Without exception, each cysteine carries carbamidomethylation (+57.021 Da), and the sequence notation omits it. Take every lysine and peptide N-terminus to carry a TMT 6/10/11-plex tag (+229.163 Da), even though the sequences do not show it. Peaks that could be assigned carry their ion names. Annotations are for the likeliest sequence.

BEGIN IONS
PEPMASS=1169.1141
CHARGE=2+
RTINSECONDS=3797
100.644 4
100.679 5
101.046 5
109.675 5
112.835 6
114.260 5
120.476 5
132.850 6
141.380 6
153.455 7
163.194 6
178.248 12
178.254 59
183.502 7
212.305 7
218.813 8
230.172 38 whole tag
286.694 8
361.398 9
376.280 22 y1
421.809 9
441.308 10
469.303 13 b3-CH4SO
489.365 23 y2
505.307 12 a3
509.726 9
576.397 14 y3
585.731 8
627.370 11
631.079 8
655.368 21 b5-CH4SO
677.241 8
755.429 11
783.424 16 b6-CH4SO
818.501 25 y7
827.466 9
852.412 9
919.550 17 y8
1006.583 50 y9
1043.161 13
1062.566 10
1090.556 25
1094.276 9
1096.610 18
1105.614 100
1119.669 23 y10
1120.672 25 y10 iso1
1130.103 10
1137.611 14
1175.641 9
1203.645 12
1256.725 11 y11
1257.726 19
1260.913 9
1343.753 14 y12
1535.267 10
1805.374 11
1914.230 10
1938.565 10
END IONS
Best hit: M(+15.99)GVGEQM(+15.99)SHISTGGGASLK
Est. probability: 0.99
PTMs: oxidation on M1 and oxidation on M7
Elemental formula: C91[13C]8H167N25[15N]2O33S2
Monoisotopic mass: 2336.1870 Da
Backbone bonds with an ion: 9 of 18
Protein's organism: Desulfitobacterium hafniense
Observed mass: 2336.214 Da
Order not shown by the fragments: M1-M7, G13-A16

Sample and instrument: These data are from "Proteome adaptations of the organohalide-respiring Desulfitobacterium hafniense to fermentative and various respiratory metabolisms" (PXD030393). The biological material was derived from Desulfitobacterium hafniense DCB-2. Conditions of this sample: strain: DCB-2; material: cells; extract: OFF-Gel peptide fraction; fraction: 09. enzyme=trypsin. Precursors were fragmented using HCD; instrument: Orbitrap Fusion Lumos.